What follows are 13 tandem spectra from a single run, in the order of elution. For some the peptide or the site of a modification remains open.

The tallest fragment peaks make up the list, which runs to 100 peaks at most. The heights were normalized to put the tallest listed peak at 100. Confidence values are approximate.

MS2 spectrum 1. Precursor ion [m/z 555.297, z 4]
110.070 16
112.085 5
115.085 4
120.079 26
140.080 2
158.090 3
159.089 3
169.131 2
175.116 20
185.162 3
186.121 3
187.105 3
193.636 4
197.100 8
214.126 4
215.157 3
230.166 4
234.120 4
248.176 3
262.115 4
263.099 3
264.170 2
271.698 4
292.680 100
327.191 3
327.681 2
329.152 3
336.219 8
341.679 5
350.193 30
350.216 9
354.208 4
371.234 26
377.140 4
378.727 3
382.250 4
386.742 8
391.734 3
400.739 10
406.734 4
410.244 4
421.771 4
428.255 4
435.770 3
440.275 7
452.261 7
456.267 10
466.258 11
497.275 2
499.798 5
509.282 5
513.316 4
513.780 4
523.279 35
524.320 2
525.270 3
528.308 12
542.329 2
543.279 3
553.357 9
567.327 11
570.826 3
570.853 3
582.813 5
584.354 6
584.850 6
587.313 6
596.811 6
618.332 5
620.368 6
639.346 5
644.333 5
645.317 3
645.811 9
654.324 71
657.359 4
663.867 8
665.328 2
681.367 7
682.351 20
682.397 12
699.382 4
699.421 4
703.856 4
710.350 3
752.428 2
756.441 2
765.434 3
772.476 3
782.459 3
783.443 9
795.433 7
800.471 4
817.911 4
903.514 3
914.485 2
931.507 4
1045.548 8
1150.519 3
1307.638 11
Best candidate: (tmt)-RALETMNFDVIN(deam)GRPVR
Reliability: firm, 99%
Not ruled out: nothing close
Peaks accounted for: 112.085 (immonium R-NH3), 120.079 (immonium F), 158.090 (y1-NH3), 175.116 (y1), 186.121 (y3++), 193.636 (b1++), 214.126 (int. GR), 230.166 (cleaved tag), 234.120 (int. NF-CO), 262.115 (int. NF), 263.099 (int. FD), 264.170 (y4++), 292.680 (y5++), 329.152 (int. N(deam)GR), 341.679 (y6-NH3++), 350.193 (y6++), 350.216 (b4++), 354.208 (y3-NH3), 371.234 (y3), 377.140 (int. NFD), 391.734 (b5-H2O++), 400.739 (b5++), 406.734 (y7++), 410.244 (int. GRPV), 440.275 (b2-NH3), 456.267 (y8++), 466.258 (b6++), 513.780 (y9++), 523.279 (b7++), 553.357 (b3-NH3), 567.327 (y5-NH3), 584.354 (y5), 587.313 (y10++), 596.811 (b8++), 644.333 (y11++), 645.317 (b9-H2O++), 645.811 (b9-NH3++), 654.324 (b9++), 682.351 (y6-NH3), 682.397 (b4-NH3), 699.382 (y6), 699.421 (b4), 703.856 (b10++), 772.476 (a5), 782.459 (b5-H2O), 783.443 (b5-NH3), 795.433 (y7-NH3), 800.471 (b5), 817.911 (b12++), 903.514 (a6), 914.485 (b6-NH3), 931.507 (b6), 1045.548 (b7), 1307.638 (b9)

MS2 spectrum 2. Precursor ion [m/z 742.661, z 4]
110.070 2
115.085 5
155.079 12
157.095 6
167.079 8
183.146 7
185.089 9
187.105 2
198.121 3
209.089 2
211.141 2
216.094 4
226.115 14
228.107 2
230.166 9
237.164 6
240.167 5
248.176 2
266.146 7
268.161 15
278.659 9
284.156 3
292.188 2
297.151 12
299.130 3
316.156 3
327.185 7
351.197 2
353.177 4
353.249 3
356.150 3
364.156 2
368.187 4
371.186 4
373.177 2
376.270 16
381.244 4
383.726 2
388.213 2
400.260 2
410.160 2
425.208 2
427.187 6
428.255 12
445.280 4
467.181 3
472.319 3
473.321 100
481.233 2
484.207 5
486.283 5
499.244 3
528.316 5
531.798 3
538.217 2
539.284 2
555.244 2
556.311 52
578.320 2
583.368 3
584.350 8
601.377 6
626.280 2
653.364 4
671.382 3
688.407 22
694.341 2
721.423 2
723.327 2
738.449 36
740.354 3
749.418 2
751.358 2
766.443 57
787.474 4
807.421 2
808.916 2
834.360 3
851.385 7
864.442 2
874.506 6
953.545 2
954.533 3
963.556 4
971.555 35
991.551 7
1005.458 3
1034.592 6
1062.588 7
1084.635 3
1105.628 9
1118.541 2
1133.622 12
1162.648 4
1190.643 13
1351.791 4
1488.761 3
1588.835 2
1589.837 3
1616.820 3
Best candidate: RATVQPLPQAAGPSNQPGLLPSVSQPK(tmt)
Reliability: firm, 99%
Not ruled out: nothing close
Peaks accounted for: 155.079 (int. GP), 157.095 (int. PS-CO), 167.079 (int. PS-H2O), 183.146 (int. PL-CO), 185.089 (int. PS), 187.105 (int. SV), 198.121 (int. QP-CO), 211.141 (int. PL), 216.094 (int. SQ), 226.115 (int. QP), 230.166 (cleaved tag), 237.164 (y2++), 266.146 (int. PSV-H2O), 268.161 (int. PGL), 278.659 (b5++), 284.156 (int. PSV), 297.151 (int. PQA), 299.130 (int. PSN), 327.185 (b6++), 356.150 (int. GPSN), 368.187 (int. PQAA), 371.186 (int. PSVS), 376.270 (y1), 381.244 (int. PGLL), 383.726 (b7++), 400.260 (a4), 425.208 (int. PQAAG), 427.187 (int. PSNQ), 428.255 (b4), 473.321 (y2), 486.283 (y7++), 499.244 (int. PSVSQ), 528.316 (a5), 531.798 (b10++), 539.284 (b5-NH3), 556.311 (b5), 578.320 (int. PLPQAA), 583.368 (y3-H2O), 584.350 (y3-NH3), 601.377 (y3), 653.364 (b6), 671.382 (y4-NH3), 688.407 (y4), 738.449 (a7), 749.418 (b7-NH3), 766.443 (b7), 787.474 (y5), 808.916 (b16++), 874.506 (y6), 953.545 (y7-H2O), 954.533 (y7-NH3), 963.556 (a9), 971.555 (y7), 991.551 (b9), 1034.592 (a10), 1062.588 (b10), 1084.635 (y8), 1105.628 (a11), 1133.622 (b11), 1162.648 (a12), 1190.643 (b12), 1351.791 (y11), 1488.761 (b15), 1588.835 (a16), 1589.837 (a16 isotope), 1616.820 (b16)

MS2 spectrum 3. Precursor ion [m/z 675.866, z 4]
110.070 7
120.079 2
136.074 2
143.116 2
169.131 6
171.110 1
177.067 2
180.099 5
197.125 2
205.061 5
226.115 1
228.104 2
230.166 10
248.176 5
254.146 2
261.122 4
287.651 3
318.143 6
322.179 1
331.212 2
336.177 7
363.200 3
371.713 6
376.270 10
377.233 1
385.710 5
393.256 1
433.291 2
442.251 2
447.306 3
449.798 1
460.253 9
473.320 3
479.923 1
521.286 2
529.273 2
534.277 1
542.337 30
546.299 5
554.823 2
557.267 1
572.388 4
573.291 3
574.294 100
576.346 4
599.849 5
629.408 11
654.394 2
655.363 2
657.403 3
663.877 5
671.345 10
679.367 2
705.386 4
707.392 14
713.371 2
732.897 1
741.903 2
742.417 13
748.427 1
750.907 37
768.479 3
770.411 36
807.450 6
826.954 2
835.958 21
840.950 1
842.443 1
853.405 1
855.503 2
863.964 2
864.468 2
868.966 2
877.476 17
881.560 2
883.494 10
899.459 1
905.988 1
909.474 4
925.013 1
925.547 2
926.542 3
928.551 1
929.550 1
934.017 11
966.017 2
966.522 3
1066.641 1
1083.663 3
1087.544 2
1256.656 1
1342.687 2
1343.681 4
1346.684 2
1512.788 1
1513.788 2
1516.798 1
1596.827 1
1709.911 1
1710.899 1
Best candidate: (tmt)-TENPVIM(ox)GLSSQN(deam)GQLRGPVK(tmt)
Reliability: firm, 99%
Not ruled out: nothing close
Peaks accounted for: 143.116 (int. GL-CO), 169.131 (int. PV-CO), 171.110 (int. GL), 177.067 (int. M(ox)G-CO), 197.125 (int. PV), 205.061 (int. M(ox)G), 230.166 (cleaved tag), 254.146 (int. GPV), 261.122 (int. IM(ox)), 318.143 (int. IM(ox)G), 331.212 (b1), 376.270 (y1), 393.256 (y5++), 449.798 (y6++), 460.253 (b2), 542.337 (y8++), 546.299 (a3), 557.267 (b3-NH3), 572.388 (y3), 574.294 (b3), 599.849 (y9++), 629.408 (y4), 655.363 (y10-NH3++), 663.877 (y10++), 671.345 (b4), 707.392 (y11++), 741.903 (y12-H2O++), 742.417 (a5), 750.907 (y12++), 768.479 (y5-NH3), 770.411 (b5), 807.450 (y13++), 826.954 (y14-H2O++), 835.958 (y14++), 855.503 (a6), 877.476 (y15-CH4SO++), 881.560 (y6-NH3), 883.494 (b6), 909.474 (y15++), 934.017 (y16-CH4SO++), 966.017 (y16++), 966.522 (y16++ isotope), 1066.641 (y8-NH3), 1083.663 (y8), 1087.544 (b8)

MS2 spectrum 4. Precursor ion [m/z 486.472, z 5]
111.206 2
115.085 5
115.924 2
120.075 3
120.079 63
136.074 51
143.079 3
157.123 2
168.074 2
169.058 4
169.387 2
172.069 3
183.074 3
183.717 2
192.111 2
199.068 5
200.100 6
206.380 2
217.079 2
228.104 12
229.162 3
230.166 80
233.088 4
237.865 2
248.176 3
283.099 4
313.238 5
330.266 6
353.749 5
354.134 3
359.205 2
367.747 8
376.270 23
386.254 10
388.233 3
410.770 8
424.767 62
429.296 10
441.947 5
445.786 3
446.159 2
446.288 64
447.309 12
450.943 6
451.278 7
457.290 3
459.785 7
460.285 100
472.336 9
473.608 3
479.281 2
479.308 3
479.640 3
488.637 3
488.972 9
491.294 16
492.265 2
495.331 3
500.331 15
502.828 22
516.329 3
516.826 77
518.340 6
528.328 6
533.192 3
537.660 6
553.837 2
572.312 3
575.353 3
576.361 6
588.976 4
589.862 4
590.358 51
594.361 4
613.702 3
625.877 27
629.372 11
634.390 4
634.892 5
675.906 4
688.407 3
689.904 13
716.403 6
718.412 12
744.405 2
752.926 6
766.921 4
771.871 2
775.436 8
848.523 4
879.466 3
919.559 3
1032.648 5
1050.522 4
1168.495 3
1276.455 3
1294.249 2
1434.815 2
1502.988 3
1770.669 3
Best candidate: (tmt)-K(tmt)FNALFAQGNYS(-h2o)EAAK(tmt)
Reliability: tentative, 50%
Not ruled out: (tmt)-K(tmt)FNALFAQGNYSE(-h2o)AAK(tmt) [speculative, 35%]
Localization is not certain.
Peaks accounted for, assuming the first: 115.085 (int. AA-CO), 120.079 (immonium F), 136.074 (immonium Y), 143.079 (int. AA), 172.069 (int. GN), 199.068 (int. S(-h2o)E), 200.100 (int. AQ), 230.166 (cleaved tag), 233.088 (int. YS(-h2o)), 367.747 (b2++), 376.270 (y1), 424.767 (b3++), 429.296 (y2-H2O), 447.309 (y2), 451.278 (b4-H2O++), 460.285 (b4++), 500.331 (y3-H2O), 516.826 (b5++), 518.340 (y3), 590.358 (b6++), 625.877 (b7++), 629.372 (y4-H2O), 689.904 (b8++), 716.403 (y5), 718.412 (b9++), 766.921 (b10-NH3++), 775.436 (b10++), 848.523 (b3), 879.466 (y6), 919.559 (b4), 1032.648 (b5), 1050.522 (y8)

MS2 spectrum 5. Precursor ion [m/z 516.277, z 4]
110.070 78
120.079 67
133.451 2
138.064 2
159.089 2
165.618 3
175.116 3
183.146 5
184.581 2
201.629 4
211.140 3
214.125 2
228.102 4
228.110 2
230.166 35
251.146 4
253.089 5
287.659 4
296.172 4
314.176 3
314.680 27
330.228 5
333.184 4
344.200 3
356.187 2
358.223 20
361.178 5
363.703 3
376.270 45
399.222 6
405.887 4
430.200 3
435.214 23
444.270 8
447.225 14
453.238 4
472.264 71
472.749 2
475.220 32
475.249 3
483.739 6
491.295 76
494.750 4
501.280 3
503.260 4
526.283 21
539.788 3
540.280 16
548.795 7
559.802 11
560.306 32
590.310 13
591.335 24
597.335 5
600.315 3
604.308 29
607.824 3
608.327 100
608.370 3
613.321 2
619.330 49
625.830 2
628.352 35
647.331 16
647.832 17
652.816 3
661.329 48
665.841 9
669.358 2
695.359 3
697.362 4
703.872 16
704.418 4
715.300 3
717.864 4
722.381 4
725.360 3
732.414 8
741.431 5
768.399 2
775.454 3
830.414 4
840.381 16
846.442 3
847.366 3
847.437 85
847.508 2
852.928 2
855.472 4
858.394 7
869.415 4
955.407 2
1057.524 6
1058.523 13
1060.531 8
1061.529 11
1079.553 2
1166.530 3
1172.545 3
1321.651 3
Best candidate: no confident match

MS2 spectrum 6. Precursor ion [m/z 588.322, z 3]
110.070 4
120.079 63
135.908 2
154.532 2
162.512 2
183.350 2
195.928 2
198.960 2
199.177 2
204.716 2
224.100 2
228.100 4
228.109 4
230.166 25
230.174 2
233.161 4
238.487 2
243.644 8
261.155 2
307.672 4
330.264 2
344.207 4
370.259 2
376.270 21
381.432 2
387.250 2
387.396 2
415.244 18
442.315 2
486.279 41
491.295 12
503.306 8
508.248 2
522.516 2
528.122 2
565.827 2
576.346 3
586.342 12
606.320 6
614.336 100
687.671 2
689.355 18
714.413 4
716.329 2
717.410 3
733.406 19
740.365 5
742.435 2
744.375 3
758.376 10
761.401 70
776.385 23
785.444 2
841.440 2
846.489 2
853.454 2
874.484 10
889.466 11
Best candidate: (tmt)-NAAQFLLSTN(-nh3)DK(tmt)
Reliability: fair, 75%
Not ruled out: nothing close
Peaks accounted for: 120.079 (immonium F), 230.166 (cleaved tag), 233.161 (int. FL-CO), 261.155 (int. FL), 344.207 (b1), 376.270 (y1), 387.250 (a2), 415.244 (b2), 486.279 (b3), 491.295 (y2), 586.342 (a4), 614.336 (b4), 689.355 (y4), 733.406 (a5), 744.375 (b5-NH3), 758.376 (y5-H2O), 761.401 (b5), 776.385 (y5), 846.489 (a6), 874.484 (b6), 889.466 (y6)

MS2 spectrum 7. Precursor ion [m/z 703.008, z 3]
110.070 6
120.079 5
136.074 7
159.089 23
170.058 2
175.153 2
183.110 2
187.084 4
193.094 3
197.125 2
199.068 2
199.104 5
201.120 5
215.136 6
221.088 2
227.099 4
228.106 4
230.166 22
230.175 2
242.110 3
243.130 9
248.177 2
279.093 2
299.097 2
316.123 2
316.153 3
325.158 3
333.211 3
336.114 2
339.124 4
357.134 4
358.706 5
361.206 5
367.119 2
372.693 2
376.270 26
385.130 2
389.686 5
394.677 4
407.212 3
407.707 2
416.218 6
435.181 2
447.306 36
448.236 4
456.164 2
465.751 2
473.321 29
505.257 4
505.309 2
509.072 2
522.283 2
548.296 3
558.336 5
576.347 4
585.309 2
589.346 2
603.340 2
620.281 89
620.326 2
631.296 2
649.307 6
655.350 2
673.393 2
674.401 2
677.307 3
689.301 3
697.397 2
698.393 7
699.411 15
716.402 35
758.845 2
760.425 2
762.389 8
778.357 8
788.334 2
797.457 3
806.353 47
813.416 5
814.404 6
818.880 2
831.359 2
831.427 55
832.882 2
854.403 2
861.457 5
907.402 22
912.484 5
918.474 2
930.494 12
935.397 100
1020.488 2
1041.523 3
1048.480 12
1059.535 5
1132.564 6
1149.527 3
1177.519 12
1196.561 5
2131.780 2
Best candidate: (tmt)-MSGDWELEVN(-nh3)GTEAK(tmt)
Reliability: fair, 75%
Not ruled out: nothing close
Peaks accounted for: 159.089 (immonium W), 215.136 (int. EL-CO), 230.166 (cleaved tag), 243.130 (int. EL), 316.123 (int. WE), 333.211 (a1), 358.706 (y5-H2O++), 361.206 (b1), 376.270 (y1), 385.130 (int. N(-nh3)GTE), 407.212 (y6-H2O++), 407.707 (y6-NH3++), 416.218 (y6++), 447.306 (y2), 448.236 (b2), 465.751 (y7++), 505.257 (b3), 558.336 (y3-H2O), 576.347 (y3), 620.281 (b4), 716.402 (y5-H2O), 806.353 (b5), 813.416 (y6-H2O), 814.404 (y6-NH3), 831.427 (y6), 907.402 (a6), 912.484 (y7-H2O), 930.494 (y7), 935.397 (b6), 1020.488 (a7), 1041.523 (y8-H2O), 1048.480 (b7), 1059.535 (y8), 1149.527 (a8), 1177.519 (b8)

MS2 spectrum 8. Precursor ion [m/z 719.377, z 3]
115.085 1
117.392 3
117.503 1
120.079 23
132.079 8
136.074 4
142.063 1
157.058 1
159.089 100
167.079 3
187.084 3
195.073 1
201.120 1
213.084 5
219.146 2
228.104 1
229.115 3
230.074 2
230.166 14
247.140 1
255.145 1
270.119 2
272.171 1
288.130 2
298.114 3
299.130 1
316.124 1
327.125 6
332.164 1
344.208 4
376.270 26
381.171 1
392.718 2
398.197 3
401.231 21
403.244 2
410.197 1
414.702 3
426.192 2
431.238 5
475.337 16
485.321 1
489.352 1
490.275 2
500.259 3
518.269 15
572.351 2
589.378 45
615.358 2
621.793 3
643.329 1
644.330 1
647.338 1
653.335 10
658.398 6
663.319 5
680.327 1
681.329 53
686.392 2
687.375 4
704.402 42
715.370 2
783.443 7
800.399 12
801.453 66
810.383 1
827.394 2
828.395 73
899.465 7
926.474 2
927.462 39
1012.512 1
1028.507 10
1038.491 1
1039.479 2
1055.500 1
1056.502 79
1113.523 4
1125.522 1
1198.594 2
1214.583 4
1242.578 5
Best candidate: (tmt)-NSSYFVEWIPN(deam)NVK(tmt)
Reliability: firm, 99%
Not ruled out: nothing close
Peaks accounted for: 120.079 (immonium F), 136.074 (immonium Y), 159.089 (immonium W), 201.120 (int. VE-CO), 213.084 (int. PN(deam)), 219.146 (int. FV-CO), 229.115 (int. VE), 230.074 (int. N(deam)N), 230.166 (cleaved tag), 247.140 (int. FV), 288.130 (int. EW-CO), 298.114 (int. EW-H2O), 316.124 (int. EW), 327.125 (int. PN(deam)N), 344.208 (b1), 376.270 (y1), 392.718 (y5-NH3++), 401.231 (y5++), 403.244 (a2), 426.192 (int. PN(deam)NV), 431.238 (b2), 475.337 (y2), 490.275 (a3), 500.259 (b3-H2O), 518.269 (b3), 572.351 (y3-NH3), 589.378 (y3), 653.335 (a4), 663.319 (b4-H2O), 681.329 (b4), 686.392 (y4-H2O), 687.375 (y4-NH3), 704.402 (y4), 800.399 (a5), 801.453 (y5), 810.383 (b5-H2O), 828.395 (b5), 899.465 (a6), 927.462 (b6), 1028.507 (a7), 1038.491 (b7-H2O), 1039.479 (b7-NH3), 1056.502 (b7), 1214.583 (a8), 1242.578 (b8)

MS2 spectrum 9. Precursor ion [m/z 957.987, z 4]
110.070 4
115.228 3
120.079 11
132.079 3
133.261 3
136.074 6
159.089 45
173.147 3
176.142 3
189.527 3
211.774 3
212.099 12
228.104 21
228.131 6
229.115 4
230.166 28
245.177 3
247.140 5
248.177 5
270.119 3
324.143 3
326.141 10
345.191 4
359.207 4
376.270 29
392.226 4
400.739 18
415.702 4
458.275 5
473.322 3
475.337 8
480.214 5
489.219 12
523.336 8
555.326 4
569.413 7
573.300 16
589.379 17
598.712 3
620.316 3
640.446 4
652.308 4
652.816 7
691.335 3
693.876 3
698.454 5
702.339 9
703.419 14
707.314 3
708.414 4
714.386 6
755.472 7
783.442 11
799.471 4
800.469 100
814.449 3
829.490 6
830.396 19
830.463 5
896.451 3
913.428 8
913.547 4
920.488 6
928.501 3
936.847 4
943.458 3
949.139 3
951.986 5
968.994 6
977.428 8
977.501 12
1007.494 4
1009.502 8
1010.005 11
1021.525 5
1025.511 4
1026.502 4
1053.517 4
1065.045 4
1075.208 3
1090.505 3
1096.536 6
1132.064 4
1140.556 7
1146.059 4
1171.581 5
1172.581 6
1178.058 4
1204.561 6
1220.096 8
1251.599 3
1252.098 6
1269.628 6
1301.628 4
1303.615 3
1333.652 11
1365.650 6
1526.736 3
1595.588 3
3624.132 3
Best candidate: (tmt)-EVDEQM(ox)LNVQNK(tmt)N(deam)SSYFVEWIPNNVK(tmt)
Reliability: good, 90%
Not ruled out: (tmt)-EVDEQM(ox)LNVQN(deam)K(tmt)NSSYFVEWIPNNVK(tmt) [speculative, 5%]
Localization is not certain.
Peaks accounted for, assuming the first: 120.079 (immonium F), 136.074 (immonium Y), 159.089 (immonium W), 212.099 (int. PN), 228.131 (int. LN), 229.115 (int. VE), 230.166 (cleaved tag), 247.140 (int. FV), 326.141 (int. PNN), 359.207 (b1), 376.270 (y1), 392.226 (y5-NH3++), 400.739 (y5++), 458.275 (b2), 475.337 (y2), 573.300 (b3), 589.379 (y3), 702.339 (b4), 703.419 (y4), 783.442 (y5-NH3), 800.469 (y5), 830.396 (b5), 913.428 (b6-CH4SO), 913.547 (y6), 951.986 (b12++), 977.428 (b6), 1009.502 (b13++), 1010.005 (b13++ isotope), 1090.505 (b7), 1096.536 (b15++), 1140.556 (b8-CH4SO), 1178.058 (b16++), 1204.561 (b8), 1251.599 (b17++), 1252.098 (b17++ isotope), 1303.615 (b9), 1365.650 (b19++)

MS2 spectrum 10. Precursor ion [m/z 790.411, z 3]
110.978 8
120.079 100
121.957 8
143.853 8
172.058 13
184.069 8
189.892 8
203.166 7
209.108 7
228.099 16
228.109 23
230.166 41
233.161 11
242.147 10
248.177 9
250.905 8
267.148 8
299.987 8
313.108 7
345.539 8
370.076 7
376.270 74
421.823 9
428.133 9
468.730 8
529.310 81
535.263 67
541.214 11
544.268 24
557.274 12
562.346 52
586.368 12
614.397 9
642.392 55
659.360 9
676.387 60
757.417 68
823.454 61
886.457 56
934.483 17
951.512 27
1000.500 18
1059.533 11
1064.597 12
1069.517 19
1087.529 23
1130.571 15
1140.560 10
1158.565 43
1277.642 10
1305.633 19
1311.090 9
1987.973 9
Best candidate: (tmt)-AK(succ)LDENSAFLQFNWK(tmt)
Reliability: good, 90%
Not ruled out: nothing close
Peaks accounted for: 120.079 (immonium F), 230.166 (cleaved tag), 242.147 (int. LQ), 376.270 (y1), 529.310 (b2), 535.263 (b7-H2O++), 544.268 (b7++), 562.346 (y2), 614.397 (a3), 642.392 (b3), 659.360 (y3-NH3), 676.387 (y3), 757.417 (b4), 823.454 (y4), 886.457 (b5), 934.483 (y5-NH3), 951.512 (y5), 1000.500 (b6), 1059.533 (a7), 1064.597 (y6), 1069.517 (b7-H2O), 1087.529 (b7), 1130.571 (a8), 1140.560 (b8-H2O), 1158.565 (b8), 1277.642 (a9), 1305.633 (b9)

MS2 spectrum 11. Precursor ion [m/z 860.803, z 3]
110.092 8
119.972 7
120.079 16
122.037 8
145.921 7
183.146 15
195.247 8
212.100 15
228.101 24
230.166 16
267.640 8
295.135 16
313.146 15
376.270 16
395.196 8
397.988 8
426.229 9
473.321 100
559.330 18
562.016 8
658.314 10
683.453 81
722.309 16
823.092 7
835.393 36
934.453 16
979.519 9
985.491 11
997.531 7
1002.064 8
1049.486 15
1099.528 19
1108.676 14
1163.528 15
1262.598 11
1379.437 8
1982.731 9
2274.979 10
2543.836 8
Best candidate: (tmt)-M(ox)EDTLVN(deam)NVPLPNTLPLPK(tmt)
Reliability: good, 95%
Not ruled out: nothing close
Peaks accounted for: 212.100 (int. PN), 230.166 (cleaved tag), 295.135 (int. PNT-H2O), 313.146 (int. PNT), 376.270 (y1), 426.229 (int. LPNT), 473.321 (y2), 658.314 (b4-CH4SO), 683.453 (y4), 722.309 (b4), 835.393 (b5), 934.453 (b6), 985.491 (b7-CH4SO), 1049.486 (b7), 1099.528 (b8-CH4SO), 1108.676 (y8), 1163.528 (b8), 1262.598 (b9)

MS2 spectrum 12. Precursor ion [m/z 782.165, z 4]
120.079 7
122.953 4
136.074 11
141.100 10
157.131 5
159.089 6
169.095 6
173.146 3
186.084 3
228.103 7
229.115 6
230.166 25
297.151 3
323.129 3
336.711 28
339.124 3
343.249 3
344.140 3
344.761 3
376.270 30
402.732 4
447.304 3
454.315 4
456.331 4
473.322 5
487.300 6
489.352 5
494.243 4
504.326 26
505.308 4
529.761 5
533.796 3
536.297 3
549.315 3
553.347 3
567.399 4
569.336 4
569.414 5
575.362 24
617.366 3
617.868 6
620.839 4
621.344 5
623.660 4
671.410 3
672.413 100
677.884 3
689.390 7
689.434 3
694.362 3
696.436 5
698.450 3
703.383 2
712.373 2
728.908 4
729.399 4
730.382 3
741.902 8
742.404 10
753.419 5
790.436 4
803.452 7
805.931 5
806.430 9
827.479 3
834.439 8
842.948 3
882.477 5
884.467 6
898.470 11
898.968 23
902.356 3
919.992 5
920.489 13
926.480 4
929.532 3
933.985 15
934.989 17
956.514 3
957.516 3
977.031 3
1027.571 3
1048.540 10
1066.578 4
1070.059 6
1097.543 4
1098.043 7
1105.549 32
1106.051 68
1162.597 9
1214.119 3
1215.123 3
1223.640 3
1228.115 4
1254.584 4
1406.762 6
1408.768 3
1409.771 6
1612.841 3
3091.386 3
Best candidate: (tmt)-LLIEM(ox)E(-h2o)QRLEQGQAIDDLMPAQK(tmt)
Reliability: fair, 65%
Not ruled out: (tmt)-LLIE(-h2o)M(ox)EQRLEQGQAIDDLMPAQK(tmt) [speculative, 25%]
Localization is not certain.
Peaks accounted for, assuming the first: 141.100 (int. PA-CO), 169.095 (int. PA), 186.084 (int. QG), 229.115 (int. ID), 230.166 (cleaved tag), 297.151 (int. PAQ), 336.711 (y4++), 343.249 (b1), 344.140 (int. IDD), 376.270 (y1), 456.331 (b2), 487.300 (y2-NH3), 504.326 (y2), 569.414 (b3), 575.362 (y3), 620.839 (b8++), 621.344 (b8++ isotope), 672.413 (y4), 698.450 (b4), 741.902 (b10++), 742.404 (b10++ isotope), 803.452 (y5), 805.931 (b11++), 806.430 (b11++ isotope), 827.479 (b5-H2O), 834.439 (b12++), 898.470 (b13++), 898.968 (b13++ isotope), 933.985 (b14++), 956.514 (b6), 957.516 (b6 isotope), 1105.549 (b17++), 1106.051 (b17++ isotope), 1223.640 (b8-NH3)

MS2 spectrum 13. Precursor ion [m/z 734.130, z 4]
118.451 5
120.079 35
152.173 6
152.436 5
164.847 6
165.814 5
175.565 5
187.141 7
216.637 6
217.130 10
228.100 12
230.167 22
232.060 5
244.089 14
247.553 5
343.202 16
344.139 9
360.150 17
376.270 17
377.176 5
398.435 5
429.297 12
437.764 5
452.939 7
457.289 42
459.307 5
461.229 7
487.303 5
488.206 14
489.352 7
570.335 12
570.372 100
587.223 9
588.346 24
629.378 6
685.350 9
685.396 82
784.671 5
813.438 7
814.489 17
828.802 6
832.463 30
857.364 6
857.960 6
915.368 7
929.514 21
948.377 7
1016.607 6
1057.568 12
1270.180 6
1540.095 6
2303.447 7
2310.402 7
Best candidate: (tmt)-NIIPFDQMTIDDLNEIFPET(-h2o)K(tmt)
Reliability: good, 85%
Not ruled out: nothing close
Peaks accounted for: 120.079 (immonium F), 230.167 (cleaved tag), 244.089 (int. DQ), 343.202 (y4++), 344.139 (int. IDD), 360.150 (int. PFD), 376.270 (y1), 429.297 (a2), 457.289 (b2), 459.307 (y2), 488.206 (int. PFDQ), 570.335 (y3-H2O), 570.372 (b3), 588.346 (y3), 685.396 (y4), 814.489 (b5), 832.463 (y5), 929.514 (b6), 1057.568 (b7)

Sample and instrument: Sample: Mus musculus. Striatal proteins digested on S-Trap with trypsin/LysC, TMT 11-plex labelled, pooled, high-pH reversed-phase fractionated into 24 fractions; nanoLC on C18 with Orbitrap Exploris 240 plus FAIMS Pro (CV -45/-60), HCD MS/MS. Recorded for this sample: run type: fraction series; material: striatum; mixed conditions: vehicle + L-dopa and sitagliptin + L-dopa; fraction: fraction 05. Cleavage enzyme: trypsin. Instrument used: Orbitrap Exploris 240. Fragmentation used: HCD.